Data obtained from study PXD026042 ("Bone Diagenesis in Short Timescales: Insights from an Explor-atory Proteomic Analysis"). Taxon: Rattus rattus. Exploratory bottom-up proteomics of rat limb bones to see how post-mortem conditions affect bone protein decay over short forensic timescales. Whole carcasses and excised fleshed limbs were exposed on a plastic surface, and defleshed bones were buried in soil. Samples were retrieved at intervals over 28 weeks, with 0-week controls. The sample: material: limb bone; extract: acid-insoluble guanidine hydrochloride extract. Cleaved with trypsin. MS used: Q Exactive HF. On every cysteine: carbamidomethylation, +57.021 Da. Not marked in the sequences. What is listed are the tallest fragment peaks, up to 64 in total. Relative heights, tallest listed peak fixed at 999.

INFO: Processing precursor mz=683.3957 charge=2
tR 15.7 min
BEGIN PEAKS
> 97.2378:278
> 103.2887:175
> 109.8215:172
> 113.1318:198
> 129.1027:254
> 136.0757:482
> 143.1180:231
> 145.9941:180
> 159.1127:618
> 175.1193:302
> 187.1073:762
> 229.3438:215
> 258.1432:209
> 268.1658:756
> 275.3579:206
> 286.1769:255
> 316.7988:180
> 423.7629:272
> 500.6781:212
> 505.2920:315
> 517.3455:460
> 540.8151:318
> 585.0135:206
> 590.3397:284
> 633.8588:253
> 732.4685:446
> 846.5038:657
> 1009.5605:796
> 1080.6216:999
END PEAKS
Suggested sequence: VSVAYNSKKITR - high, 99%
PTMs: none | Bond coverage: 8 of 11 | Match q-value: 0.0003 | From protein: Coagulation factor IX (F9, P16296) | Neutral mass: 1364.777 Da
Marked peaks: [(136.0757, "imm Y"), (159.1127, "a_2"), (175.1193, "y_1"), (187.1073, "b_2"), (258.1432, "internal SVA"), (268.1658, "b_3-H2O"), (286.1769, "b_3"), (423.7629, "y_7(2+)"), (505.2920, "y_8(2+)"), (517.3455, "y_4"), (540.8151, "y_9(2+)"), (590.3397, "y_10(2+)"), (633.8588, "y_11(2+)"), (732.4685, "y_6"), (846.5038, "y_7"), (1009.5605, "y_8"), (1080.6216, "y_9")]